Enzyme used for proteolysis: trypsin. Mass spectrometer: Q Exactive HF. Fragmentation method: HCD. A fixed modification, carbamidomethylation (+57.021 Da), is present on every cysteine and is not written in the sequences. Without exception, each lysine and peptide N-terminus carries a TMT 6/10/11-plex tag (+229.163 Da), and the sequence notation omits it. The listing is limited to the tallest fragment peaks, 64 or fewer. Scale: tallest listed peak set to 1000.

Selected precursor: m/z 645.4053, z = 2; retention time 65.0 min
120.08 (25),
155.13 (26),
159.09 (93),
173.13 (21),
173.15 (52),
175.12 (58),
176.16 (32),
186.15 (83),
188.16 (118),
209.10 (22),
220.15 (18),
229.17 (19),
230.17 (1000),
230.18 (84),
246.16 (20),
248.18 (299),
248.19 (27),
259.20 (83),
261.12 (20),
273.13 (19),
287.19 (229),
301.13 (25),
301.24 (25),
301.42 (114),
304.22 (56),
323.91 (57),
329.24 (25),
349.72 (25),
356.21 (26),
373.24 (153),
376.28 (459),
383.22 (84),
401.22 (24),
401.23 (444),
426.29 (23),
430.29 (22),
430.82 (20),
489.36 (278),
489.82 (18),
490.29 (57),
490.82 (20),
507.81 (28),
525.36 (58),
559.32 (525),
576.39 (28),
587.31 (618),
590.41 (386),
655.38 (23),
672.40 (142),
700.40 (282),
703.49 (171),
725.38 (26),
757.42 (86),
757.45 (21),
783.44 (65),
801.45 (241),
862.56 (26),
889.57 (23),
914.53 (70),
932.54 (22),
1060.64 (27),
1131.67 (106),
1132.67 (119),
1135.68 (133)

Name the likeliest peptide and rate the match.
1. GNWITLK	secure

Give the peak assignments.
159.09 (imm(W)) | 230.17 (cleaved tag) | 259.20 (a1) | 273.13 (internal-NW-CO) | 287.19 (b1) | 301.13 (internal-NW) | 373.24 (a2) | 376.28 (y1) | 401.22 (internal-WIT) | 401.23 (b2) | 489.36 (y2) | 559.32 (a3) | 587.31 (b3) | 590.41 (y3) | 672.40 (a4) | 700.40 (b4) | 703.49 (y4) | 783.44 (b5-H2O) | 801.45 (b5) | 889.57 (y5) | 914.53 (b6)

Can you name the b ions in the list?
b1, b2, b3, b4, b5 and b6.

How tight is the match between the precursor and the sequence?
Calculated m/z 645.4027 implies an error of +4.0 ppm.

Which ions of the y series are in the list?
y1, y2, y3, y4 and y5.